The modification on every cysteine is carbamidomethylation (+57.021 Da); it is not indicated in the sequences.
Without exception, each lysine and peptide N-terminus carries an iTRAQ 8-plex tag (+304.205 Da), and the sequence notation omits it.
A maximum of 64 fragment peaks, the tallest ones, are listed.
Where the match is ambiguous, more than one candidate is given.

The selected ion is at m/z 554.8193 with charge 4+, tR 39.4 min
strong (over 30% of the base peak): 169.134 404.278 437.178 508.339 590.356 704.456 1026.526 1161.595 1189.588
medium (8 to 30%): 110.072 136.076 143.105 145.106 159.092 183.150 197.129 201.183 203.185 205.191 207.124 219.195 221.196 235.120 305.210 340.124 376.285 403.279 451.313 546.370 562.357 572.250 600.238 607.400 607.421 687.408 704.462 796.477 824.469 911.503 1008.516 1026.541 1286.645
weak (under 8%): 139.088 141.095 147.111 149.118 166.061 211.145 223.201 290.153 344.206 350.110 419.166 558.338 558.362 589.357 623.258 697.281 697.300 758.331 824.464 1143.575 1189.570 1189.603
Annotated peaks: y1 +K = 451.313; y2 +G = 508.339; y3 +V = 607.400; y4 +P = 704.462; b1 +V = 404.278; b2 +W = 590.356; b3 +P = 687.408; b4 +H = 824.469; b5 +S = 911.503; b6 +D = 1026.526; b7 +Y = 1189.588; b8 +P = 1286.645; b6-H2O = 1008.516; a1 = 376.285; a2 = 562.357; a4 = 796.477; a7 = 1161.595; PV-CO internal = 169.134; PL-CO internal = 183.150; PV internal = 197.129; PH-CO internal = 207.124; PL internal = 211.145; PH internal = 235.120; HSD internal = 340.124; PHSD internal = 437.178; PHSDY internal = 600.238; Imm-H = 110.072; Imm-Y = 136.076; Imm-W = 159.092; whole tag = 305.210
Top candidate: VWPHSDYPLIPVGK [0.99]
Calculated mass: 2215.2615 Da
Precursor error: -6.0 ppm
Bonds covered: 12 of 13
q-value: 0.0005
Species: Felis catus
Observed mass: 2215.248 Da
Order taken from the database: none

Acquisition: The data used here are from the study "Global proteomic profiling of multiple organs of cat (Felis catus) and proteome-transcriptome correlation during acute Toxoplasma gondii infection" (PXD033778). The analysed material came from Felis catus. Sample conditions: time: 7 days post-infection. Proteins were cut into peptides with trypsin. The spectra were recorded on TripleTOF 5600.